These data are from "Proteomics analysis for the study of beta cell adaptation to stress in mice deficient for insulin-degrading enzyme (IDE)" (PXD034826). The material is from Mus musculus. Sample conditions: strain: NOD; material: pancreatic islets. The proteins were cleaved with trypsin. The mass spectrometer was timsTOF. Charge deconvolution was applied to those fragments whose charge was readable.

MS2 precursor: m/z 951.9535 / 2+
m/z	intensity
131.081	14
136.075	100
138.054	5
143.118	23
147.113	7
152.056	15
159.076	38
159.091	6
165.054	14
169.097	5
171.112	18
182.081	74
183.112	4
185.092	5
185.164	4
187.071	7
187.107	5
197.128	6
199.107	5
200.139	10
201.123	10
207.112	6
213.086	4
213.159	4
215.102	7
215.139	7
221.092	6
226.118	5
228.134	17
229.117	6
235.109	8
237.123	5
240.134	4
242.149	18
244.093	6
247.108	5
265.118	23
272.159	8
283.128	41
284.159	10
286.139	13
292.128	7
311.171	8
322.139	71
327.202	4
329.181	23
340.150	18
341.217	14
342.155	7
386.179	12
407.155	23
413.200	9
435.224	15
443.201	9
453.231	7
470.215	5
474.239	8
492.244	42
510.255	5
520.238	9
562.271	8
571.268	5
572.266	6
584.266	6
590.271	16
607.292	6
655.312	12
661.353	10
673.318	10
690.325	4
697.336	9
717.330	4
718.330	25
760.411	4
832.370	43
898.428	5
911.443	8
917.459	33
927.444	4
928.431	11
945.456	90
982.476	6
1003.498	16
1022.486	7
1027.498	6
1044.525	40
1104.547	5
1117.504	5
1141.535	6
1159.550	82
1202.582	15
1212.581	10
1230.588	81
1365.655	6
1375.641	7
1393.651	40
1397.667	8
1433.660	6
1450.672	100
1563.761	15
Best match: FTHGFQNIVDAYGIGTY
Chance of being right: 99%
Formula: C89H123N21O26; Theoretical neutral mass: 1901.8948 Da; Error: -1.2 ppm; Bonds covered: 14 of 16; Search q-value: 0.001; Protein match: V-type proton ATPase 116 kDa subunit a 1 (Atp6v0a1, Q9Z1G4); Specificity: one end was not made by the enzyme
Assignments:
b13	1450.672
Y immonium	136.075
b8	945.456
b10	1159.550
b11	1230.588
y1	182.081
y3-H2O	322.139
b7	832.370
y5-H2O	492.244
y2	283.128
b9	1044.525
b12	1393.651
internal GT	159.076
a8	917.459
b6	718.330
internal GIGT	329.181
y2-H2O	265.118
internal DAYG	407.155
internal GI-CO	143.118
y3	340.150
internal GI	171.112
internal NI	228.134
b5	590.271
b14	1563.761
y4-H2O	435.224
internal GT-CO	131.081
internal VDA	286.139
b3	386.179
y6-H2O	655.312
b8-NH3	928.431
b11-H2O	1212.581
y6	673.318
internal NI-CO	200.139
b4	443.201
b12^2	697.336
internal AY	235.109
internal IGT	272.159
internal HGF	342.155
b12-H2O	1375.641
internal VD	215.102
internal AYG	292.128
internal DA	187.071
y4	453.231
b10-H2O	1141.535
internal YG	221.092
a12	1365.655
b9-NH3	1027.498
internal AY-CO	207.112
b5-H2O	572.266
internal VD-CO	187.107
internal HGFQ	470.215
y5	510.255
b10-H2O^2	571.268
b13-NH3^2	717.330
internal NIV	327.202
b8-H2O	927.444
internal IV	213.159
internal IV-CO	185.164